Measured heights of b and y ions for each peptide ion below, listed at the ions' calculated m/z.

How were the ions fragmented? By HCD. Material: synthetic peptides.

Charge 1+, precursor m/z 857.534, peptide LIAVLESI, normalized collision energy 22
219.134; 7 [y2]
227.175; 7 [b2]
298.213; 33 [b3]
348.177; 6 [y3]
397.281; 97 [b4]
461.261; 26 [y4]
510.365; 67 [b5]
560.329; 26 [y5]
631.366; 21 [y6]
639.408; 100 [b6]
726.440; 62 [b7]
744.450; 3 [y7]

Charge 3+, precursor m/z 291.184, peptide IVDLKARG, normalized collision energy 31
213.160; 4 [b2]
216.140; 9 [y4^2]
232.140; 5 [y2]
272.682; 43 [y5^2]
303.178; 71 [y3]
328.187; 3 [b3]
330.195; 27 [y6^2]
379.730; 9 [y7^2]
431.272; 100 [y4]
544.357; 51 [y5]
659.383; 50 [y6]

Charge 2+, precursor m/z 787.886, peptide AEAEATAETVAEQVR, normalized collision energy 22
175.119; 21 [y1]
201.087; 35 [b2]
272.124; 43 [b3]
274.187; 14 [y2]
401.167; 30 [b4]
402.246; 25 [y3]
472.204; 36 [b5]
531.289; 39 [y4]
573.251; 37 [b6]
602.326; 79 [y5]
644.289; 24 [b7]
652.328; 8 [y12^2]
687.847; 23 [y13^2]
701.394; 39 [y6]
773.331; 26 [b8]
802.442; 73 [y7]
874.379; 15 [b9]
931.484; 100 [y8]
973.447; 12 [b10]
1002.521; 92 [y9]
1044.484; 11 [b11]
1103.569; 95 [y10]
1173.527; 7 [b12]
1174.606; 63 [y11]
1301.586; 3 [b13]
1303.649; 14 [y12]
1374.686; 12 [y13]
1400.654; 8 [b14]

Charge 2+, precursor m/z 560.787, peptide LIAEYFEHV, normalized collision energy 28
118.086; 3 [y1]
227.175; 30 [b2]
255.145; 21 [y2]
298.213; 6 [b3]
384.188; 7 [y3]
427.255; 2 [b4]
504.245; 1 [y8^2]
531.256; 9 [y4]
694.320; 18 [y5]
823.362; 14 [y6]
894.399; 100 [y7]
1007.483; 7 [y8]

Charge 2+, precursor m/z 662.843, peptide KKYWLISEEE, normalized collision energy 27
148.060; 47 [y1]
257.197; 20 [b2]
277.103; 45 [y2]
406.146; 8 [y3]
420.261; 14 [b3]
493.178; 42 [y4]
524.795; 12 [b8^2]
589.316; 100 [b9^2]
606.262; 19 [y5]
606.340; 14 [b4]
832.508; 82 [b6]
919.540; 27 [b7]
1048.583; 47 [b8]
1177.625; 43 [b9]
1196.583; 11 [y9]

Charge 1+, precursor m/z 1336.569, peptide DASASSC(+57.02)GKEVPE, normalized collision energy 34
187.071; 7 [b2]
245.113; 18 [y2]
274.103; 10 [b3]
345.140; 11 [b4]
432.173; 21 [b5]
519.205; 12 [b6]
658.341; 8 [y6]
736.257; 13 [b8]
864.352; 25 [b9]
993.394; 100 [b10]
1092.463; 64 [b11]

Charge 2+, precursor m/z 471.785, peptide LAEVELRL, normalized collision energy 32
132.102; 5 [y1]
185.128; 45 [b2]
288.203; 11 [y2]
314.171; 12 [b3]
401.287; 29 [y3]
413.239; 1 [b4]
530.330; 39 [y4]
629.398; 52 [y5]
758.441; 100 [y6]
811.467; 3 [b7]
829.478; 74 [y7]